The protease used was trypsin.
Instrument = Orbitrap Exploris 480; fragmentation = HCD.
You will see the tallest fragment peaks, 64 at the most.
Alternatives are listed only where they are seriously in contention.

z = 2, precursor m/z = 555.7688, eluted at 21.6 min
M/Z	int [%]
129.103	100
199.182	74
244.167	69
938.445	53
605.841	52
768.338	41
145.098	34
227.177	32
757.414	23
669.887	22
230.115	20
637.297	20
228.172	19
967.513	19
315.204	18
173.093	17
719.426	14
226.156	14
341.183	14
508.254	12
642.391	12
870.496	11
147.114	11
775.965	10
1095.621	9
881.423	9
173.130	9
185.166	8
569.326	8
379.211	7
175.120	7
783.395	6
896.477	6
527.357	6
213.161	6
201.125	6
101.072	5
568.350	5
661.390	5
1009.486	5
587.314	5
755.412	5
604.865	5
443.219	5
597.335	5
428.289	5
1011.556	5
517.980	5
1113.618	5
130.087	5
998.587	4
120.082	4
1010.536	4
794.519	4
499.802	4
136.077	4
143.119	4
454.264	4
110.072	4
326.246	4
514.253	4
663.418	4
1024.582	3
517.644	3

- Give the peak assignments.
  175.120	y1
379.211	y3
508.254	y4
637.297	y5
768.338	y6
881.423	y7
938.445	y8
1009.486	y9
173.093	b2
230.115	b3
145.098	a2
120.082	imm F

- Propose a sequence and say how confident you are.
  TAGLMEEGFR (0.99)
Probable co-eluting peptide: IIVKPDKIDDVLAPK/3 at m/z 555.34, with y1 147.114, b2 227.177, y2 244.167, y3 315.204, b3 326.246, y4 428.289, y5 527.357, y7 757.414, b7 794.519, y8 870.496, y9 998.587, y10 1113.618